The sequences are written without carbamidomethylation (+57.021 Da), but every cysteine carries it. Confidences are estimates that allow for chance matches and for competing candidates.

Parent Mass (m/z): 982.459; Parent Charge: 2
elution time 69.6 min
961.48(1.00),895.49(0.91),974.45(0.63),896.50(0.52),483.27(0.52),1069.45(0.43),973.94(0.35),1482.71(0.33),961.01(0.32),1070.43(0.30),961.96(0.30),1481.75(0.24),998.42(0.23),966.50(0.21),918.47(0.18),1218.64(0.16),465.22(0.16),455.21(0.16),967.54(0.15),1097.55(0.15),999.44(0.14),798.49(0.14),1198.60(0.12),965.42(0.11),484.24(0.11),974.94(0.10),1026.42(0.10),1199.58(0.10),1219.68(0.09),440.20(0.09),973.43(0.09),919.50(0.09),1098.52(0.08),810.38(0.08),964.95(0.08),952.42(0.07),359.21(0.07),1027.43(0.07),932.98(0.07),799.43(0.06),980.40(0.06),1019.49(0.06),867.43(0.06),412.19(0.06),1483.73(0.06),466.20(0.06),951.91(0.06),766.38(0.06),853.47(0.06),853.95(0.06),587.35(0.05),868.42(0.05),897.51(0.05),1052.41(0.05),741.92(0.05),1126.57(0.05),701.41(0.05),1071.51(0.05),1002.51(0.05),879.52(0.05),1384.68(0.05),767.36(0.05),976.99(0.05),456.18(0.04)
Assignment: (carb)-GTGSHPWTMAPPPGSTPSR (confidence 75%)
Observed mass: 1962.903 Da
Peak identities:
961.48(1.00) n/a,895.49(0.91) y9,974.45(0.63) n/a,896.50(0.52) y9 isotope,483.27(0.52) b5,1069.45(0.43) b10,973.94(0.35) precursor-H2O²⁺,1482.71(0.33) n/a,961.01(0.32) n/a,1070.43(0.30) b10 isotope,961.96(0.30) n/a,1481.75(0.24) y14,998.42(0.23) b9,966.50(0.21) y10,918.47(0.18) n/a,1218.64(0.16) n/a,465.22(0.16) b5-H2O,455.21(0.16) a5,967.54(0.15) y10 isotope,1097.55(0.15) y11,999.44(0.14) b9 isotope,798.49(0.14) y8,1198.60(0.12) y12,965.42(0.11) n/a,484.24(0.11) b5 isotope,974.94(0.10) n/a,1026.42(0.10) n/a,1199.58(0.10) y12 isotope,1219.68(0.09) n/a,440.20(0.09) n/a,973.43(0.09) n/a,919.50(0.09) n/a,1098.52(0.08) y11 isotope,810.38(0.08) y15²⁺,964.95(0.08) n/a,952.42(0.07) n/a,359.21(0.07) y3,1027.43(0.07) n/a,932.98(0.07) n/a,799.43(0.06) y8 isotope,980.40(0.06) b9-H2O,1019.49(0.06) n/a,867.43(0.06) b8,412.19(0.06) n/a,1483.73(0.06) n/a,466.20(0.06) n/a,951.91(0.06) n/a,766.38(0.06) b7,853.47(0.06) y16²⁺,853.95(0.06) n/a,587.35(0.05) y6-NH3,868.42(0.05) n/a,897.51(0.05) n/a,1052.41(0.05) b10-NH3,741.92(0.05) n/a,1126.57(0.05) n/a,701.41(0.05) y7,1071.51(0.05) n/a,1002.51(0.05) n/a,879.52(0.05) n/a,1384.68(0.05) y13,767.36(0.05) n/a,976.99(0.05) n/a,456.18(0.04) n/a

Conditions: The sample derives from Homo sapiens. Cleaved with trypsin. Spectra were acquired by HCD fragmentation; the instrument was Orbitrap Fusion Lumos. MS2 resolution: low (0.5 m/z tolerance).